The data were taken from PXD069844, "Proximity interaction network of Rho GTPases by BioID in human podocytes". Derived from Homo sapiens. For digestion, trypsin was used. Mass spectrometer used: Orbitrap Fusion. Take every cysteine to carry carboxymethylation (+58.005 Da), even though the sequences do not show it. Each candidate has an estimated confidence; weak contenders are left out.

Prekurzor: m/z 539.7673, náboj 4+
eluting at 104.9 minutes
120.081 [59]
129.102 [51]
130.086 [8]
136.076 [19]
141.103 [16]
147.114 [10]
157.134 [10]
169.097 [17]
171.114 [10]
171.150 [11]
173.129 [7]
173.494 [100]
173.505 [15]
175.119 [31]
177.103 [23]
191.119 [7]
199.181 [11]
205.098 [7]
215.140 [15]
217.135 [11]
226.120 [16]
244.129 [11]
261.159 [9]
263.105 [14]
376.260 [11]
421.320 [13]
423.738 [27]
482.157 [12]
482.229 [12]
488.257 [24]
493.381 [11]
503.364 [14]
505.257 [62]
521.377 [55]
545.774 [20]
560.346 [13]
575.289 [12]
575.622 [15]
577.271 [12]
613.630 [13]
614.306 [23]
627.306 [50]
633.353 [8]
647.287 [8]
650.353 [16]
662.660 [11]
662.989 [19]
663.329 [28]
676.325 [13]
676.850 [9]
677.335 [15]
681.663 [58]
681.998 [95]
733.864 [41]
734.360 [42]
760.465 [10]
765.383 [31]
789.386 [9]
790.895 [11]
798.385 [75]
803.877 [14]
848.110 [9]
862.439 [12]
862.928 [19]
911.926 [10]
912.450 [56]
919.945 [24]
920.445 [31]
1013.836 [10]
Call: LGFDKENVYDELRQCIR
Probability: 0.99
Chemical formula: C93H146N26O31S
Monoisotopic mass: 2155.0368 Da
Bond coverage: 13 of 16
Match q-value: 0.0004
Protein's organism: Homo sapiens
Identified fragments: 175.12 (y1); 577.27 (y4); 423.74 (y6^2); 488.26 (y7^2); 545.77 (y8^2); 627.31 (y9^2); 676.85 (y10^2); 733.86 (y11^2); 798.39 (y12^2); 862.44 (y13^2); 575.29 (y13^3); 919.95 (y14^2); 613.63 (y14^3); 662.66 (y15^3); 681.66 (y16^3); 171.11 (b2); 789.39 (y12-H2O^2); 647.29 (b11-NH3^2); 120.08 (imm F); 136.08 (imm Y); 575.62 (y13^3 iso1); 662.99 (y15^3 iso1); 663.33 (y15^3 iso2); 682.00 (y16^3 iso1); 734.36 (y11^2 iso1); 920.45 (y14^2 iso1)